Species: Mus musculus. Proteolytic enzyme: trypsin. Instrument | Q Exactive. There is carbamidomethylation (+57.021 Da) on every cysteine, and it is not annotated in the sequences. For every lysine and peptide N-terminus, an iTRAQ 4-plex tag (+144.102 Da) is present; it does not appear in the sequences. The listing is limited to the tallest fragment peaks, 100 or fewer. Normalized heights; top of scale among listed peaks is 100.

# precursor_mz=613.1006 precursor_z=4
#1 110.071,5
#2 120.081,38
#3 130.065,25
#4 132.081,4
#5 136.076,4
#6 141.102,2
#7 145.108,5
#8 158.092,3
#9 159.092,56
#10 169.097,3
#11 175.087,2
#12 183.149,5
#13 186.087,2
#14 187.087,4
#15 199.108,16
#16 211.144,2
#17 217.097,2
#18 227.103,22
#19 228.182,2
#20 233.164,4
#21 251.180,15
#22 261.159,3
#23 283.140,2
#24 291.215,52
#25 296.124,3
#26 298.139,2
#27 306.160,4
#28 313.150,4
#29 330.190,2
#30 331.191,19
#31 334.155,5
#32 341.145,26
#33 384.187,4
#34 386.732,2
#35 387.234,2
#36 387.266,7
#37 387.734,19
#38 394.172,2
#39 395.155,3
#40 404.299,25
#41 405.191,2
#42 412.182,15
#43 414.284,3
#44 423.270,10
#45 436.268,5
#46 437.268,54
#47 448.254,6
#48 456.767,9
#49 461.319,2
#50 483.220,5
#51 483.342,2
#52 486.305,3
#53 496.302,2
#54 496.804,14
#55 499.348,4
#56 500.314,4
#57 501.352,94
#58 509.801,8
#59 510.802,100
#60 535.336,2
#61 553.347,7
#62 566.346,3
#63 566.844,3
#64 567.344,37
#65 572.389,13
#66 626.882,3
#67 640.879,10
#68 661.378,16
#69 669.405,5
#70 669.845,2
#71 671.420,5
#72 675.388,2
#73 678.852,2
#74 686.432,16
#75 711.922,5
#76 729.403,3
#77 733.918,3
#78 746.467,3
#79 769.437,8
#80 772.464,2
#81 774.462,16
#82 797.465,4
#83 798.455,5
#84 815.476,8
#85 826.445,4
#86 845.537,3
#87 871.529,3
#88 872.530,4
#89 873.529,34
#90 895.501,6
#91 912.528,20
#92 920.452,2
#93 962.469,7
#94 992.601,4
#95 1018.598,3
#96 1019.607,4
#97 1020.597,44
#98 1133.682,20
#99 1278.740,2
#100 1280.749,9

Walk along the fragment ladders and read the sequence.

The precursor, m/z 613.1006 with charge state 4+, has neutral mass 2448.373 Da.

y-ion series, C-terminus onward, starting at 19.018 (water plus a proton):
y1 291.215: +272.197 = K(+144.10)
y2 404.299: +113.084 = L/I
y3 501.352: +97.053 = P
y4 572.389: +71.037 = A
y5 686.432: +114.043 = N
y6 815.476: +129.044 = E
y7 912.528: +97.052 = P
What remains between the final y ion and the whole peptide (MH+)? 1536.85 = a gap, left open

From the N-terminus, the b series, with one proton (1.007) as its origin:
b? 661.378: +660.371 = a gap, left open
b? 774.462: +113.084 = L/I
b? 873.529: +99.067 = V
b? 1020.597: +147.068 = F
b? 1133.682: +113.085 = L/I
b? 1280.749: +147.067 = F

The complement of y 912.528 lies 257.11 from b 1280.749: a gap (could be A + W, or E + Q, in either order)

Reading, N- to C-terminus: <gap 660.371>LVFLF<gap 257.11>PENAPLK (unresolved stretches are given as masses). L = Leu or Ile.

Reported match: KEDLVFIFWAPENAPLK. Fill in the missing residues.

660.371 = [+144.1021]-K[+144.1021]ED (calculated 660.369)
257.11 = WA (calculated 257.116)
Total: 2448.378 Da calculated, 2448.373 Da from the precursor.

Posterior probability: 0.99
Matched peaks:
* 120.081 = immonium F
* 141.102 = internal AP-CO
* 145.108 = intact tag
* 158.092 = internal NA-CO
* 159.092 = immonium W
* 169.097 = internal AP
* 183.149 = internal PL-CO
* 186.087 = internal NA
* 199.108 = internal PE-CO
* 211.144 = internal PL
* 227.103 = internal PE
* 233.164 = internal FI-CO
* 251.180 = y3++
* 261.159 = internal FI
* 283.140 = internal NAP
* 291.215 = y1+
* 298.139 = internal APE
* 306.160 = internal FW-CO
* 331.191 = b3++
* 334.155 = internal FW
* 341.145 = internal PEN
* 387.734 = b4++
* 404.299 = y2+
* 405.191 = internal FWA
* 412.182 = internal APEN
* 437.268 = b5++
* 448.254 = y7-NH3++
* 456.767 = y7++
* 483.342 = y3-H2O+
* 501.352 = y3+
* 510.802 = b6++
* 567.344 = b7++
* 572.389 = y4+
* 640.879 = b8++
* 661.378 = b3+
* 669.405 = y5-NH3+
* 686.432 = y5+
* 733.918 = b9++
* 746.467 = a4+
* 769.437 = b10++
* 774.462 = b4+
* 797.465 = y6-H2O+
* 798.455 = y6-NH3+
* 815.476 = y6+
* 845.537 = a5+
* 873.529 = b5+
* 895.501 = y7-NH3+
* 912.528 = y7+
* 992.601 = a6+
* 1020.597 = b6+
* 1133.682 = b7+
* 1280.749 = b8+